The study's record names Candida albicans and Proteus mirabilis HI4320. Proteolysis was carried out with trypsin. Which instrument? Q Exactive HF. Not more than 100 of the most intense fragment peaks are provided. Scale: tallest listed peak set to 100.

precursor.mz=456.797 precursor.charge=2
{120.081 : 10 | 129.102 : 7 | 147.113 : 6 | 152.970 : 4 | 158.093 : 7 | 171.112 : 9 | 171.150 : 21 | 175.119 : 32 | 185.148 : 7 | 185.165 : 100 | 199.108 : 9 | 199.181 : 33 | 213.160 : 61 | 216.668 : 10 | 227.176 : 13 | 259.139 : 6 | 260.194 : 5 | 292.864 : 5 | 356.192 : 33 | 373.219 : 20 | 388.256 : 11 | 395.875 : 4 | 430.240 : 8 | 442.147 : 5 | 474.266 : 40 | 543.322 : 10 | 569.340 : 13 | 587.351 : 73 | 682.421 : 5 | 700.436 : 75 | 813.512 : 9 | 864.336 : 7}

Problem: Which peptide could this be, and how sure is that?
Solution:
* VLILTPTR (98%)

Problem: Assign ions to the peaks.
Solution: 158.093: y1-NH3; 171.112: int(TP-CO); 175.119: y1; 185.165: a2; 199.108: int(TP); 199.181: int(LI-CO); 213.160: b2; 227.176: int(LI); 259.139: y2-NH3; 356.192: y3-NH3; 373.219: y3; 474.266: y4; 569.340: y5-H2O; 587.351: y5; 682.421: y6-H2O; 700.436: y6; 813.512: y7

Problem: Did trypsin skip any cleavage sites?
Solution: Missed sites: 0.